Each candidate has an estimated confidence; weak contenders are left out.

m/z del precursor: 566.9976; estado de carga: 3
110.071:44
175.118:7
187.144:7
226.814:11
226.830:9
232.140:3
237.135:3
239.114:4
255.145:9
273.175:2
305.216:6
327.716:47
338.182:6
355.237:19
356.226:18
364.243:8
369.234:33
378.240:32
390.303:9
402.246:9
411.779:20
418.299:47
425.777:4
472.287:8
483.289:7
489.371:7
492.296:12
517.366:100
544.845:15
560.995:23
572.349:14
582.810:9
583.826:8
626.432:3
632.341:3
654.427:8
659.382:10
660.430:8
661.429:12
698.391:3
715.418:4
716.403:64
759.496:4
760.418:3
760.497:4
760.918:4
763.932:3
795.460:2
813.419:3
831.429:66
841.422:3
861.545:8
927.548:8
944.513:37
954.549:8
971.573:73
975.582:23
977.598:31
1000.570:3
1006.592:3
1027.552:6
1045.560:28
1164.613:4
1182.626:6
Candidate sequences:
#1 [TMTpro]-LVHTLN[Deamidated]GSGLAVGR (very high)
Modifications: a TMTpro tag on the N-terminus and deamidation on N6 | Precursor error: -2.3 ppm | Share of listed intensity explained: 67% | Bond coverage: 11 of 13 | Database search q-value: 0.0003
Peaks accounted for:
110.071  imm. H
175.118  y1
232.140  y2
237.135  int. VH
239.114  int. HT
305.216  cleaved tag
327.716  b3^2
338.182  int. VHT
369.234  b4-H2O^2
378.240  b4^2
390.303  a1
402.246  y4
418.299  b1
425.777  b5-H2O^2
483.289  b6-H2O^2
489.371  a2
492.296  b6^2
517.366  b2
560.995  prec-H2O^3
572.349  y6
582.810  y12-H2O^2
583.826  b9-H2O^2
626.432  a3
632.341  y13-H2O^2
654.427  b3
659.382  y7
698.391  y8-H2O
716.403  y8
813.419  y9-H2O
831.429  y9
944.513  y10
1027.552  y11-H2O
1045.560  y11
1164.613  y12-H2O
1182.626  y12

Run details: The digest was prepared with trypsin. Acquisition instrument: Orbitrap Fusion Lumos.